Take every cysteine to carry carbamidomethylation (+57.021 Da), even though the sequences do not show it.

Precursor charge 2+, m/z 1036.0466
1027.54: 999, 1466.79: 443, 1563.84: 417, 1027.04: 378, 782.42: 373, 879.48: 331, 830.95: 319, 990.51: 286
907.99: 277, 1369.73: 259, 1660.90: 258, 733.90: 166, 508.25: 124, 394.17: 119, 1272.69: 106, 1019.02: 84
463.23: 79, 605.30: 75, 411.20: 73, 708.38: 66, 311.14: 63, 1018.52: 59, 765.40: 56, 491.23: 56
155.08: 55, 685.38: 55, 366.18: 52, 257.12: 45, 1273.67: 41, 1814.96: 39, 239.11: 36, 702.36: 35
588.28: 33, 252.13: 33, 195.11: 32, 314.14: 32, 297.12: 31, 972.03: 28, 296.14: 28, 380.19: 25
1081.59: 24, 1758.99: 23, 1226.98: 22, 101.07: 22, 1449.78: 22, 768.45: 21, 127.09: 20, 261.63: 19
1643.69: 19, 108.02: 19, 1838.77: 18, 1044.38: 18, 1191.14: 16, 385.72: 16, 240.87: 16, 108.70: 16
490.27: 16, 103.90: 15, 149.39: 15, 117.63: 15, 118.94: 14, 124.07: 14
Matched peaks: y7 708.38, y8 +G 765.40, y10 +PQ 990.51, y13 +PGK 1272.69, y14 +P 1369.73, y14++ 685.38, y15 +P 1466.79, y15++ 733.90, y16 +P 1563.84, y16++ 782.42, y17 +P 1660.90, y17++ 830.95, y18++ +P 879.48, y19 +G 1814.96, y19++ 907.99, y20++ +Q 972.03, b2 +QQ 257.12, b3 +G 314.14, b4 +P 411.20, b5 +P 508.25, b6 +P 605.30, b7 +P 702.36, b11 1081.59, b2-H2O 239.11, b3-H2O 296.14, b3-NH3 297.12, b4-NH3 394.17, b5-NH3 491.23, b6-NH3 588.28, a1 101.07, precursor-H2O++ 1027.04, precursor-NH3++ 1027.54, internal GP-CO 127.09, internal GP 155.08, internal PP 195.11, internal GPP 252.13, internal QGPP 380.19
Proposed sequence: QQGPPPPPPGKPQGPPPQGGR (prob. 0.99)
Modified residues: none
Chemical formula: C92H143N29O26
Calculated mass: 2070.0759 Da
Cleavages seen: 11 of 20
Protein match: Salivary acidic proline-rich phosphoprotein 1/2 (PRH1, P02810)
Residues: 135-155
Neutral mass: 2070.079 Da

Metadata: The biological material was derived from Homo sapiens. Fragmentation = HCD.